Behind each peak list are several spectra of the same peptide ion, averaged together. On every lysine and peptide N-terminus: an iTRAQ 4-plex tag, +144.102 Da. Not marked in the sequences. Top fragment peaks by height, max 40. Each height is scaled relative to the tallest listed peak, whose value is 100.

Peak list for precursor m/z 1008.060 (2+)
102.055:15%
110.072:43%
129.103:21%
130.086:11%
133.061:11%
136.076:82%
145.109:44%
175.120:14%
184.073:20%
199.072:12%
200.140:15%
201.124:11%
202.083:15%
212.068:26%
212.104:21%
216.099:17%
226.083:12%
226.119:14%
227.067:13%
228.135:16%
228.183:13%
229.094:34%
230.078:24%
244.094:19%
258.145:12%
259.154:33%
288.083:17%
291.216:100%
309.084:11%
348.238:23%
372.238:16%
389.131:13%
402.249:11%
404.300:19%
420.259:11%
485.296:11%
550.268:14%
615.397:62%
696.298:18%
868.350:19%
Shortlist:
1. NISTNNNTLGNIPNLK, 90%
Calculated monoisotopic mass: 2014.1051 Da | Share of listed intensity explained: 30% | Cleavages seen: 5 of 15 | Order not shown by the fragments: S3-I12, P13-N14
Assignments: whole tag at 145.109; b1 at 259.154; y1 at 291.216; b2 at 372.238; y2 at 404.300; y4 at 615.397

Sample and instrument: Taxonomy: Plasmodium falciparum. Fragmentation type: HCD.